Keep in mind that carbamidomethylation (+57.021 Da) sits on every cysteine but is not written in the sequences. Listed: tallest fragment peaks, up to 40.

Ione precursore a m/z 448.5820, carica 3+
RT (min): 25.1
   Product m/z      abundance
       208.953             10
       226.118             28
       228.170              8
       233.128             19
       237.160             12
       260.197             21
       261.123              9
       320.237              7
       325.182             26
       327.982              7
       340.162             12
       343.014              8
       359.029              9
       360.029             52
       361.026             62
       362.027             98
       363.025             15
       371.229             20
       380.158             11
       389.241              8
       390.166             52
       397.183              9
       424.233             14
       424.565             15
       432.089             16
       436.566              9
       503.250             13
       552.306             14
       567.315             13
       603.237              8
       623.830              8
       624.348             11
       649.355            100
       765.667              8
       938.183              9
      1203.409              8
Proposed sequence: VKPQNGAPYEIK
Estimated confidence: almost certain
Modified residues: none; Formula: C61H98N16O18; Monoisotopic mass: 1342.7245 Da; Precursor mass error: -0.2 ppm; Share of listed intensity explained: 43%; From protein: Aconitate hydratase, mitochondrial (CTHT_0048840, G0SB45); Location: 725-736; Taxon: Chaetomium thermophilum; Precursor neutral mass: 1342.724 Da
Identified fragments: 649.355 = y5+, 390.166 = int. PYE, 226.118 = int. GAP, 325.182 = y5++, 260.197 = y2+, 371.229 = y3-H2O+, 552.306 = y4+, 503.250 = int. PYEI, 340.162 = int. PQN, 624.348 = b6+, 397.183 = int. PQNG, 228.170 = b2+, 389.241 = y3+

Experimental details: Organism: Thermochaetoides thermophila. Sample conditions: material: purified mitochondrial complex I. Peptides were produced with trypsin as the protease. The peptide ions were fragmented by HCD; the mass spectrometer was Orbitrap Fusion Lumos.